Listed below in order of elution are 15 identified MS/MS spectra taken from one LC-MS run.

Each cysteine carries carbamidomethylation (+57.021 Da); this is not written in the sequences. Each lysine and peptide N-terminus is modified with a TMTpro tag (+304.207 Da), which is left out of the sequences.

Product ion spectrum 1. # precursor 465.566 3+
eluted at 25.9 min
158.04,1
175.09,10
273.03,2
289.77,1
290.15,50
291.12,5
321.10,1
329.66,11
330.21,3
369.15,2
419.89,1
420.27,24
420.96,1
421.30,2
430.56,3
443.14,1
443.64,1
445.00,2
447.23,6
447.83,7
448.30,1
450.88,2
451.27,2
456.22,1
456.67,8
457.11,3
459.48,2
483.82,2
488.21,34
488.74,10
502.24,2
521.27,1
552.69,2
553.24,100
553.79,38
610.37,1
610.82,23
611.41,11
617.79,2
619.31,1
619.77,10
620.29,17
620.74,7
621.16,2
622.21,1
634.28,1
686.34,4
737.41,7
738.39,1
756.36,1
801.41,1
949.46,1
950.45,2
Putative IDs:
* DTTDRPDDR - almost certain
Monoisotopic mass: 1393.6758 Da | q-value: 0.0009 | Protein match: Phytanoyl-CoA dioxygenase (KY5_6964c, A0A291QK82)
What each peak is:
  175.09 y1
  290.15 y2
  329.66 y5^2
  420.27 b1
  447.23 b5^2
  488.21 y8^2
  502.24 y4
  553.24 b7^2
  610.82 b8^2
  737.41 b4
  738.39 b4 isotope

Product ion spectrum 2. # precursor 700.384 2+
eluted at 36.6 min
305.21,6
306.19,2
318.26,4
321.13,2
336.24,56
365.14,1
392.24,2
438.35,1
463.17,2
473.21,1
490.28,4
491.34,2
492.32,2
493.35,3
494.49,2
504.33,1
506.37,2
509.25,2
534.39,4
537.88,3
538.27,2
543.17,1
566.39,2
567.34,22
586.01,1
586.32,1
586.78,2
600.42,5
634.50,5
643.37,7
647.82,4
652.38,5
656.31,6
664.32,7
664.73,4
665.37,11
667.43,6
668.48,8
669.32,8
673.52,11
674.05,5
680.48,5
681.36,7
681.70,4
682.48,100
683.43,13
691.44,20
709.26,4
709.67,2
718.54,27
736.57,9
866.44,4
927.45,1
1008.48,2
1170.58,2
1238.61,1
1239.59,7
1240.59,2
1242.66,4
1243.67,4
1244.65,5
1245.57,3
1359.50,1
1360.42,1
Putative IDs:
* SAAPAGPAGPSGR - highly likely
Monoisotopic mass: 1398.7540 Da | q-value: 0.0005 | Protein match: GPP34 family phosphoprotein (KY5_3490, A0A291QAC1)
What each peak is:
  321.13 y7^2
  473.21 y5
  506.37 a3
  534.39 b3
  680.48 y8-H2O
  681.36 y8-NH3
  691.44 prec-H2O^2
  866.44 y10
  1008.48 y12

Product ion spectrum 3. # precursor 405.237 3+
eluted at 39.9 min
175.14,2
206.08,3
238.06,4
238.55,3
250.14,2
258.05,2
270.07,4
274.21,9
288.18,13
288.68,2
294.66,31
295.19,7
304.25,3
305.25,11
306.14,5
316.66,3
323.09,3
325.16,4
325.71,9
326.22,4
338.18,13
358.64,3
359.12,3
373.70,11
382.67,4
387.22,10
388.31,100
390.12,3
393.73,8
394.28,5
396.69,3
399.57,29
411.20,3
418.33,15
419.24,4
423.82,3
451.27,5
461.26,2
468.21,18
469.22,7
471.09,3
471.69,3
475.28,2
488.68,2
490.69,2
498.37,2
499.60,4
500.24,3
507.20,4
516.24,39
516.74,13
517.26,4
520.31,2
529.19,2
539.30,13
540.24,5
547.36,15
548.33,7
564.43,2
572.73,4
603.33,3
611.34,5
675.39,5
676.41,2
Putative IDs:
* LEQAGHVR - almost certain
Monoisotopic mass: 1212.6900 Da | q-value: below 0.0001 | Protein match: Regulatory protein, MarR (KY5_1782, A0A291Q4U1)
What each peak is:
  175.14 y1
  274.21 y2
  338.18 b3^2
  373.70 b4^2
  399.57 prec-H2O^3
  411.20 y3
  418.33 b1
  419.24 b1 isotope
  468.21 y4
  469.22 y4 isotope
  539.30 y5
  540.24 y5 isotope
  547.36 b2
  548.33 b2 isotope
  675.39 b3
  676.41 b3 isotope

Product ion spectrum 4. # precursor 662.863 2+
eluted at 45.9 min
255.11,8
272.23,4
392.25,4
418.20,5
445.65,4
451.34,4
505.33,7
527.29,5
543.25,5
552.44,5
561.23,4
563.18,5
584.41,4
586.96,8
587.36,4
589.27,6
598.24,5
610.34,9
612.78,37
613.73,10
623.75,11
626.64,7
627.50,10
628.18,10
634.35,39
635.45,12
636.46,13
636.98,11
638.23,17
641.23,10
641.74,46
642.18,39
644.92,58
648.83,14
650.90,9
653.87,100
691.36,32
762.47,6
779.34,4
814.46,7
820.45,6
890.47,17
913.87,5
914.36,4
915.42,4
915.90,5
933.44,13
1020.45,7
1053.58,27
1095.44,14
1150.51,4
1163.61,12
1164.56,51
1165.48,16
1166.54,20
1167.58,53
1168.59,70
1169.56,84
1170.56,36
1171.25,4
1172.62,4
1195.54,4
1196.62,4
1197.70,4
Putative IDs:
* SIEQQYPR - almost certain
Monoisotopic mass: 1323.7108 Da | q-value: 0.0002 | Protein match: Ribose ABC transport system, ATP-binding protein RbsA (KY5_6280c, A0A291QIB3)
What each peak is:
  255.11 y2-NH3
  272.23 y2
  392.25 b1
  418.20 y3-NH3
  505.33 b2
  563.18 y4
  634.35 b3
  635.45 b3 isotope
  653.87 prec-H2O^2
  691.36 y5
  762.47 b4
  820.45 y6
  890.47 b5
  915.42 y7-H2O
  933.44 y7
  1053.58 b6
  1150.51 b7

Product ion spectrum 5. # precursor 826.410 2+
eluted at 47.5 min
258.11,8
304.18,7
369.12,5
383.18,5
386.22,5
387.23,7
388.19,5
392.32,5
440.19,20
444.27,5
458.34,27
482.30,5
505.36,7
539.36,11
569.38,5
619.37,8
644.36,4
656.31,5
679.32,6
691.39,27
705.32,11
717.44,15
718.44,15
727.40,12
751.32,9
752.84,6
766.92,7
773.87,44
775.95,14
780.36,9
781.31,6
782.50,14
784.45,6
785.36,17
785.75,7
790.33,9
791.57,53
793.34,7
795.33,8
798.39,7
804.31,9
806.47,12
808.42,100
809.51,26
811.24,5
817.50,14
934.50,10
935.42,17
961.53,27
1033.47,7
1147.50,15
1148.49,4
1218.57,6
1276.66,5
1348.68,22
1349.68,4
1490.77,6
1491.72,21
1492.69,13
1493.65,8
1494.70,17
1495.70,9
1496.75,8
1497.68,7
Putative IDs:
* AGADVTDEAVDER - highly likely
Monoisotopic mass: 1650.8021 Da | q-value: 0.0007 | Protein match: Acyl-CoA synthetase (KY5_2116, A0A291Q6R7)
What each peak is:
  304.18 y2
  619.37 b4
  718.44 b5 or y6
  791.57 a6
  817.50 prec-H2O^2
  934.50 b7 or y8
  1033.47 y9
  1276.66 y12
  1348.68 b11
  1349.68 b11 isotope

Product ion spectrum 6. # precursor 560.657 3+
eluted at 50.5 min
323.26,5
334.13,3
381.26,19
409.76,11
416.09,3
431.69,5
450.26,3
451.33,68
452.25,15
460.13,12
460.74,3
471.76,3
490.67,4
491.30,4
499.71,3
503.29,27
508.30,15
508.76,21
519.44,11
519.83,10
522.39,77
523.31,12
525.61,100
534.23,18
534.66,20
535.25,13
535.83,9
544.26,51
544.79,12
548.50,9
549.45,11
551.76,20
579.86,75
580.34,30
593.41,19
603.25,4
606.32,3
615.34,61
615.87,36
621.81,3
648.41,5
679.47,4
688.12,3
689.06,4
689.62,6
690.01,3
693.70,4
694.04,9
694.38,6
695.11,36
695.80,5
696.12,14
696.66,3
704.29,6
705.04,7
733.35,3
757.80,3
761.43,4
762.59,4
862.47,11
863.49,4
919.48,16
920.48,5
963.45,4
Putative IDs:
* SLNGGEGPAAAK - almost certain
Monoisotopic mass: 1678.9499 Da | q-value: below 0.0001 | Protein match: Putative pre-16S rRNA nuclease (KY5_1282c, A0A291Q3G0)
What each peak is:
  381.26 y5^2
  409.76 y6^2
  451.33 y1
  452.25 y1 isotope
  460.13 b7^2
  508.76 b8^2
  522.39 y2
  523.31 y2 isotope
  544.26 b9^2
  579.86 b10^2
  593.41 y3
  615.34 b11^2
  648.41 a4
  733.35 b5
  761.43 y5
  862.47 b6
  863.49 b6 isotope
  919.48 b7
  920.48 b7 isotope

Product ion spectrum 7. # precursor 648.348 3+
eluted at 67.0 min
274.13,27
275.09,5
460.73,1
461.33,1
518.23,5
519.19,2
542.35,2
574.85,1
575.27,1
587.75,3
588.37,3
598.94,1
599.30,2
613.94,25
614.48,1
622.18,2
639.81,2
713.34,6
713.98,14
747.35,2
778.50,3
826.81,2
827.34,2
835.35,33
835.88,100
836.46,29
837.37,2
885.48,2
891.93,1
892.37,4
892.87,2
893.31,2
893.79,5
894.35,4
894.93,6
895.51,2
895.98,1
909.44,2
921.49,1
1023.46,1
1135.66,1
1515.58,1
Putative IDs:
* RFVNVYLNDEDVR - almost certain
Monoisotopic mass: 1942.0233 Da | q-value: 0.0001
What each peak is:
  274.13 y2
  461.33 b1
  518.23 y4
  519.19 y4 isotope
  542.35 b6^2
  599.30 b7^2
  713.34 b9^2
  747.35 y6
  835.88 b11^2
  1023.46 y8

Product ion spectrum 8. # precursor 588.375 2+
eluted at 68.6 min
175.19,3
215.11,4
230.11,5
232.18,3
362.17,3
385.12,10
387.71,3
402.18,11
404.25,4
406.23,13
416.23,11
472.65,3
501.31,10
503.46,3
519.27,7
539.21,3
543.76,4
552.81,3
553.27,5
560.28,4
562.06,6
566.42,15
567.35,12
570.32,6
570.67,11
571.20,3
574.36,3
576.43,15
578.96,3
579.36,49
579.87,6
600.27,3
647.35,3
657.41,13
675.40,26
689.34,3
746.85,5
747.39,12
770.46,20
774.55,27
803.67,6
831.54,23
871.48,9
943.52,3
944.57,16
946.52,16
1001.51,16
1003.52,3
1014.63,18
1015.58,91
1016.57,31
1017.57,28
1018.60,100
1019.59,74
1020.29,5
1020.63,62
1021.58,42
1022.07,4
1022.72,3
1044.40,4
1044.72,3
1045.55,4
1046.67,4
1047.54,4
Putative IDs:
* TLGVVGLGR - almost certain
Monoisotopic mass: 1174.7358 Da | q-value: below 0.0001
What each peak is:
  175.19 y1
  215.11 y2-NH3
  232.18 y2
  402.18 y4
  406.23 b1
  501.31 y5 or b2-H2O
  519.27 b2
  576.43 b3
  579.36 prec-H2O^2
  600.27 y6
  657.41 y7
  675.40 b4
  770.46 y8
  774.55 b5
  831.54 b6
  944.57 b7
  1001.51 b8

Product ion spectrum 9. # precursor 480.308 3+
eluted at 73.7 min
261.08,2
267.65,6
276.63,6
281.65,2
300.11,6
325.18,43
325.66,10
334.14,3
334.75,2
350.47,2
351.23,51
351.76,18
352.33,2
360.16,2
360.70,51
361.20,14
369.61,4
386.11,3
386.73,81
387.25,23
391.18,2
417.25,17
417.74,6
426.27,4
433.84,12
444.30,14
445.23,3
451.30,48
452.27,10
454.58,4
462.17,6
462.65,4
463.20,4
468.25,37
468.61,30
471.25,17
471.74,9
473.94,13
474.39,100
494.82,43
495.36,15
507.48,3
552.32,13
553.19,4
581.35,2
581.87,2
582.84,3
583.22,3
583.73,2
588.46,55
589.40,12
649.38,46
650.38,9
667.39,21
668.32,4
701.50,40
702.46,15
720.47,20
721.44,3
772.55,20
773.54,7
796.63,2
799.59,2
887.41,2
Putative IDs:
* GLILADTK - highly likely
* GIILADTK - less likely
Monoisotopic mass: 1437.9052 Da
What each peak is, taking the likeliest candidate:
  351.23 b4^2
  361.20 y4-NH3^2 or y4-H2O^2
  386.73 b5^2
  417.25 y5-H2O^2
  426.27 y5^2
  444.30 b6^2
  451.30 y1
  452.27 y1 isotope
  474.39 prec-H2O^3
  494.82 b7^2
  552.32 y2
  553.19 y2 isotope
  588.46 b3
  589.40 b3 isotope
  649.38 y3-H2O
  667.39 y3
  668.32 y3 isotope
  701.50 b4
  702.46 b4 isotope
  720.47 y4-H2O
  772.55 b5
  773.54 b5 isotope
  887.41 b6

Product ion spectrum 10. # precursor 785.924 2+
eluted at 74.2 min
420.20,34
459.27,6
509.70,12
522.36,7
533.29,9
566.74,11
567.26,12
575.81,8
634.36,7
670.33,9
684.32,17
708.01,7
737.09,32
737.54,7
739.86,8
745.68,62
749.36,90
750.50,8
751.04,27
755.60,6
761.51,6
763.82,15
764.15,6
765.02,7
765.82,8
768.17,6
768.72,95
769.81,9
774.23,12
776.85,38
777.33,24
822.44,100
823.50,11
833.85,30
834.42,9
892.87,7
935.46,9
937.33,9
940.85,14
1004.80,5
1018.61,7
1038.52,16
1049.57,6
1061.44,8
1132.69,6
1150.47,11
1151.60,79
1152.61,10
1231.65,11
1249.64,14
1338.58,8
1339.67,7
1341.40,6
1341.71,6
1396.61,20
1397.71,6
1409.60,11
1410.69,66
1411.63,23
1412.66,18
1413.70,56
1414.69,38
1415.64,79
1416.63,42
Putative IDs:
* DLTDSVNTVFR - almost certain
Monoisotopic mass: 1569.8323 Da | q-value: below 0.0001
What each peak is:
  420.20 b1
  522.36 y4
  533.29 b2
  634.36 b3
  749.36 b4
  750.50 b4 isotope
  776.85 prec-H2O^2
  822.44 y7
  823.50 y7 isotope
  935.46 b6
  937.33 y8
  1038.52 y9
  1049.57 b7
  1132.69 b8-H2O
  1150.47 b8
  1151.60 y10
  1152.61 y10 isotope
  1231.65 b9-H2O
  1249.64 b9
  1396.61 b10
  1397.71 b10 isotope

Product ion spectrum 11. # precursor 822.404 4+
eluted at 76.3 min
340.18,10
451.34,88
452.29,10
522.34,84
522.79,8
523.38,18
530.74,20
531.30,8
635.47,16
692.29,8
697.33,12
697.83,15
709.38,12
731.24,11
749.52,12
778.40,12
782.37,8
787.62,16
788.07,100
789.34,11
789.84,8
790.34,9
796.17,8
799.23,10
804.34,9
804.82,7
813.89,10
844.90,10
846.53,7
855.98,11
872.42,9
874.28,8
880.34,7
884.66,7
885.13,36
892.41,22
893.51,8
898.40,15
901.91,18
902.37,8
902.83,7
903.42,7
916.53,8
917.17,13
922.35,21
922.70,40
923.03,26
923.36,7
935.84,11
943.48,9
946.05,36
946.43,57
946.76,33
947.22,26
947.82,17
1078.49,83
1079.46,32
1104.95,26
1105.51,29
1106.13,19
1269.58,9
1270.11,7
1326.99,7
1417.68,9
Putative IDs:
* NQDETWPLECGCVGQETTGAGGLAK - highly likely
Monoisotopic mass: 3285.5891 Da | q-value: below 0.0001 | Protein match: 6-phospho-beta-glucosidase (KY5_2803, A0A291Q7X4)
What each peak is:
  451.34 y1
  452.29 y1 isotope
  522.34 y2
  635.47 y3
  697.83 y12^2
  709.38 b9^2
  749.52 y5
  789.34 b10^2
  846.53 y15-H2O^2
  892.41 b5
  893.51 b5 isotope
  935.84 y16^2
  1078.49 b6
  1079.46 b6 isotope
  1105.51 y19^2
  1269.58 b20^2
  1417.68 b9

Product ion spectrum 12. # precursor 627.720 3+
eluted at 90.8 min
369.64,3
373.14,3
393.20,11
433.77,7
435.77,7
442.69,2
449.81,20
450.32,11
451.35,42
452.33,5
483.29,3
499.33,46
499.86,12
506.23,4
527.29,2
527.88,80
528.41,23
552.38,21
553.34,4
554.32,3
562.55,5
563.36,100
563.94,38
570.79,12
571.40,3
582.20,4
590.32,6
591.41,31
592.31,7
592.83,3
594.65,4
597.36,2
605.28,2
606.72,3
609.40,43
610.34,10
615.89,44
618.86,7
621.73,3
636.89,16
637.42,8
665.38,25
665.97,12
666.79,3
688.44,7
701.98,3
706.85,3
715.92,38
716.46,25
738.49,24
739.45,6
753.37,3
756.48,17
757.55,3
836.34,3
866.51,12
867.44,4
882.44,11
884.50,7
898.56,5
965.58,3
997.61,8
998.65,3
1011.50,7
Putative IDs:
* GVINPLVGAFGTK - almost certain
Monoisotopic mass: 1880.1381 Da | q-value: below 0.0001 | Protein match: Large-conductance mechanosensitive channel (mscL, A0A291Q9N5)
What each peak is:
  449.81 b6^2
  451.35 y1
  452.33 y1 isotope
  499.33 b7^2
  527.88 b8^2
  552.38 y2
  553.34 y2 isotope
  563.36 b9^2
  597.36 y9^2
  609.40 y3
  610.34 y3 isotope
  636.89 b10^2
  665.38 b11^2
  688.44 b4
  715.92 b12^2
  738.49 y4-H2O
  756.48 y4
  757.55 y4 isotope
  866.51 y6-H2O
  867.44 y6-H2O isotope
  884.50 y6
  898.56 b6
  997.61 b7
  998.65 b7 isotope

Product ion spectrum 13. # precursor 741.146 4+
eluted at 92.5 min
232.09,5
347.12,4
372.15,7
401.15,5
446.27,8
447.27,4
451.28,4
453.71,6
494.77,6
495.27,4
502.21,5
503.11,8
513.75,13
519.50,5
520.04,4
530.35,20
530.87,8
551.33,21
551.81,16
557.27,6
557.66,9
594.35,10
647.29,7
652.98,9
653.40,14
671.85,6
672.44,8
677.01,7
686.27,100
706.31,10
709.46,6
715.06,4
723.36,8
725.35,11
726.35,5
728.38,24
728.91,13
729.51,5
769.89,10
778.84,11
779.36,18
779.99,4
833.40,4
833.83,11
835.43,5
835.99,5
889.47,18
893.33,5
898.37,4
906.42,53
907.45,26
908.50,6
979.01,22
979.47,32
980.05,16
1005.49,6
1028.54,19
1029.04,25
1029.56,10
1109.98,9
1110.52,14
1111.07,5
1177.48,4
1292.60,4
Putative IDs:
* ERVEAVAPWLTIDGDVYPTVVDGR - almost certain
Monoisotopic mass: 2960.5568 Da | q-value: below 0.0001 | Protein match: UPF0182 protein KY5_5326 (KY5_5326, A0A291QFT9)
What each peak is:
  232.09 y2
  347.12 y3
  446.27 y4
  453.71 y8^2
  530.35 b7^2
  671.85 b9^2
  725.35 y7-H2O
  728.38 b10^2
  779.36 b11^2
  835.43 b12^2
  889.47 b5
  893.33 b13^2
  906.42 y8
  907.45 y8 isotope
  979.47 b15^2
  1005.49 y9
  1029.04 b16^2
  1110.52 b17^2
  1177.48 y11
  1292.60 y12

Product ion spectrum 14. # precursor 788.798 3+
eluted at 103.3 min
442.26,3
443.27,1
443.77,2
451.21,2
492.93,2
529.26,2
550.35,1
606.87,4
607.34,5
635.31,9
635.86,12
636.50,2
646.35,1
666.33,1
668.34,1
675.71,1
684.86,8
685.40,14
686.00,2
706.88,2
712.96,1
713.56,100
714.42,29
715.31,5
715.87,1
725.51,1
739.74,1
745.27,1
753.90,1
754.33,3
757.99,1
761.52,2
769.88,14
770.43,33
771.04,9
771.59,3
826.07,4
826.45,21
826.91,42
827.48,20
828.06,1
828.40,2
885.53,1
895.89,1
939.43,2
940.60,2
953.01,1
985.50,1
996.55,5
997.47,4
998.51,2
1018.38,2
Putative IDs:
* EVLPAAVDLGVGLLPSSPLGR - highly likely
Monoisotopic mass: 2363.3749 Da | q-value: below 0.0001 | Protein match: L-fuco-beta-pyranose dehydrogenase (KY5_1503, A0A291Q473)
What each peak is:
  442.26 y4
  443.27 y4 isotope
  635.86 b10^2
  685.40 b11^2
  713.56 b12^2 or y7
  770.43 b13^2
  826.45 y8
  826.91 b14^2
  996.55 y10

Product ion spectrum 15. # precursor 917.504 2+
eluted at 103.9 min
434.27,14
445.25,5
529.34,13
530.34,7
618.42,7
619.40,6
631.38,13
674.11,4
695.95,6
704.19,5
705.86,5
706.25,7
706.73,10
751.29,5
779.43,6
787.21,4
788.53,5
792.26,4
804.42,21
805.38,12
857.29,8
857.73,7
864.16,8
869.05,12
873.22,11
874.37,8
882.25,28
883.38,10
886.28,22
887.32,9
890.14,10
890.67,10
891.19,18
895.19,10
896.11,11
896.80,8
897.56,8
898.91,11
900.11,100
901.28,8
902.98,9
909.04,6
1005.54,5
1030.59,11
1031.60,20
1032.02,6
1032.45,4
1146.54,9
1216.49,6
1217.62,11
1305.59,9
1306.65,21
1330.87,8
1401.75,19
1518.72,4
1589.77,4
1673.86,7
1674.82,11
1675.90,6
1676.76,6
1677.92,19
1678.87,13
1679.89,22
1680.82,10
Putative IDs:
* EALADTVWDLVAAR - highly likely
Monoisotopic mass: 1832.9957 Da | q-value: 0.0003 | Protein match: Coenzyme A biosynthesis bifunctional protein CoaBC (coaBC, A0A291Q443)
What each peak is:
  434.27 b1
  529.34 y5
  618.42 b3
  804.42 b5
  805.38 b5 isotope
  1030.59 y9
  1216.49 y11
  1305.59 b9

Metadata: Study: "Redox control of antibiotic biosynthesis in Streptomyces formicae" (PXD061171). Organism of origin: Streptomyces formicae. Recorded for this sample: material: whole-cell biomass; medium: SFM agar; time: 5 days growth. The digesting enzyme was trypsin. Fragmentation was carried out by CID, with Orbitrap Eclipse as the instrument. Fragment m/z values are accurate only to about 0.5.